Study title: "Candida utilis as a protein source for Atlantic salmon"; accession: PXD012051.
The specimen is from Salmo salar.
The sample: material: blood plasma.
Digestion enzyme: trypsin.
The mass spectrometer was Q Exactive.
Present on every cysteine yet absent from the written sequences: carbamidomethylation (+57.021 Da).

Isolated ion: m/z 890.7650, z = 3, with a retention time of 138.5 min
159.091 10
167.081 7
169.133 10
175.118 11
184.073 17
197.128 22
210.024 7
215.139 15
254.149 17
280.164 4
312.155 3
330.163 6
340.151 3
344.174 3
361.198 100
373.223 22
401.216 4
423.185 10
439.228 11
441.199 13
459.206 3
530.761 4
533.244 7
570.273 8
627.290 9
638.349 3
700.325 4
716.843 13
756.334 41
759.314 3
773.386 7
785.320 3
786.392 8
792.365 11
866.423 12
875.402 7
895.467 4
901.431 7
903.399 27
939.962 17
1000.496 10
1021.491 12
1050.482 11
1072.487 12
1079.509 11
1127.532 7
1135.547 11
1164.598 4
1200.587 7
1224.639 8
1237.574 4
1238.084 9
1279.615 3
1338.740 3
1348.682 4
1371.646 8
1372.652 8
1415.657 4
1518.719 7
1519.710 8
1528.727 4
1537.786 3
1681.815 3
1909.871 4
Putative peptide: [+26.0157]-IGGFNNYFWIGLSDRELEGDWR
Estimated confidence: fairly high
Precursor mass error: +2.6 ppm
Matched intensity: 46%
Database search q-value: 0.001
Precursor neutral mass: 2669.273 Da
Fragment annotation: 159.091 is immonium W, 169.133 is a2, 175.118 is y1, 197.128 is b2, 254.149 is b3, 344.174 is y2-NH3, 361.198 is y2, 373.223 is a4, 401.216 is b4, 530.761 is y8++, 533.244 is y4, 716.843 is y12++, 773.386 is y13++, 792.365 is b7, 866.423 is y14++, 939.962 is y15++, 1021.491 is y16++, 1237.574 is y20++, 1238.084 is y20++ isotope, 1415.657 is y12-NH3, 1528.727 is y13-NH3